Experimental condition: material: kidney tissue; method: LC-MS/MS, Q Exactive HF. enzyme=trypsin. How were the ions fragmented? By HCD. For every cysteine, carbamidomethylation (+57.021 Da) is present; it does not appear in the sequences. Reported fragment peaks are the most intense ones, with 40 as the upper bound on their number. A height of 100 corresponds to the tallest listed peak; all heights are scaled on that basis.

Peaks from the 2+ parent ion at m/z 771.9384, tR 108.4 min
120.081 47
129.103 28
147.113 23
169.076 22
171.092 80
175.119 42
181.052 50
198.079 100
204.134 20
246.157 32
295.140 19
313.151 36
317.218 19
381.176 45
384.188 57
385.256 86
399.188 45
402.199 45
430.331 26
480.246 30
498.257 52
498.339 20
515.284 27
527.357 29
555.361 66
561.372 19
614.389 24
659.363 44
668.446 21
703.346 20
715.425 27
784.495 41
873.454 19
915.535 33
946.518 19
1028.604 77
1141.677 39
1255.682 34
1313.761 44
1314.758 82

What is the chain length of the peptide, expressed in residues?
14 residues.

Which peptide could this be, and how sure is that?
(+43.01)-VSTALSCLLGLPLR - 0.99

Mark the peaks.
[(175.119, "y1"), (385.256, "y3"), (498.339, "y4"), (555.361, "y5"), (668.446, "y6"), (1028.604, "y9"), (1141.677, "y10"), (1313.761, "y12"), (402.199, "b4"), (515.284, "b5"), (1255.682, "b12"), (313.151, "b3-H2O"), (384.188, "b4-H2O")]

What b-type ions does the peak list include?
b4, b5 and b12.

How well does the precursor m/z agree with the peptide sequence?
Using the theoretical m/z of 771.9373, one obtains an error of +1.5 ppm.

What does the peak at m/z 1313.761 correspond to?
m/z 1313.761 is y12: the last 12 residues (TALSCLLGLPLR), charge 1+.